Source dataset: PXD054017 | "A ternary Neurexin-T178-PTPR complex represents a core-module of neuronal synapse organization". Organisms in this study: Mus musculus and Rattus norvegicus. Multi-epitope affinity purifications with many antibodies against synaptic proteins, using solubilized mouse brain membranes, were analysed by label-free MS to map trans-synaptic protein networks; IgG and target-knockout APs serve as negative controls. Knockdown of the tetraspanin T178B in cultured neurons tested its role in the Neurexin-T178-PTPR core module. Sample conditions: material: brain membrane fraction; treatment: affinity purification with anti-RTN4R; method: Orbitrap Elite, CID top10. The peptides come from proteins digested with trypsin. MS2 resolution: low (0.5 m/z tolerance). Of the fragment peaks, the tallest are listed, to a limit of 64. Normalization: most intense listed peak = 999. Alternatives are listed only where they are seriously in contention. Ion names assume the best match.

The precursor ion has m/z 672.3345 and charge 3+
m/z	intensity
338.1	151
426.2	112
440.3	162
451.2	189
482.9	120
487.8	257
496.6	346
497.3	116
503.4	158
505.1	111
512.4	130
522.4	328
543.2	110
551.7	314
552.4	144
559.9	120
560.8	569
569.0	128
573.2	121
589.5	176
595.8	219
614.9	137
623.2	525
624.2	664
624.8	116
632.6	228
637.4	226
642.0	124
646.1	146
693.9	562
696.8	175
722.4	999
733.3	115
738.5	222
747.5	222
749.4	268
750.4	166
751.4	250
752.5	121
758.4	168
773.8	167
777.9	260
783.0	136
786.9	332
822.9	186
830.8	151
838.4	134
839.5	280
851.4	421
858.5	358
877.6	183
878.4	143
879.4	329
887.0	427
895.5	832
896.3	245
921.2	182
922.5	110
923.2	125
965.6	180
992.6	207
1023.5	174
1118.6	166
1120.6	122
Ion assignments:
- 338.1: y2 +YR
- 451.2: y3 +L
- 522.4: y4 +A
- 751.4: y6 +QT
- 838.4: y7 +S
- 895.5: y8 +G
- 1023.5: y9 +Q
- 512.4: y9^2
- 569.0: y10^2 +L
- 879.4: b8
- 440.3: b8^2
- 496.6: b9^2 +L
- 1120.6: b10 +Q
- 560.8: b10^2
- 589.5: b11^2 +G
- 696.8: b13^2 +SQ
- 747.5: b14^2 +T
- 783.0: b15^2 +A
- 839.5: b16^2 +L
- 921.2: b17^2 +Y
- 738.5: b14-H2O^2
- 722.4: a7
- 851.4: a8
- 752.5: y6 M+1
- 896.3: y8 M+1
Peptide matches:
  SPNH[+57.0215]GTVELQGSQTALYR (prob. 0.50)
  SPNHGTVE[+57.0215]LQGSQTALYR (prob. 0.10)
  [+57.0215]-SPNHGTVELQGSQTALYR (prob. 0.05)
The fragments leave the site open.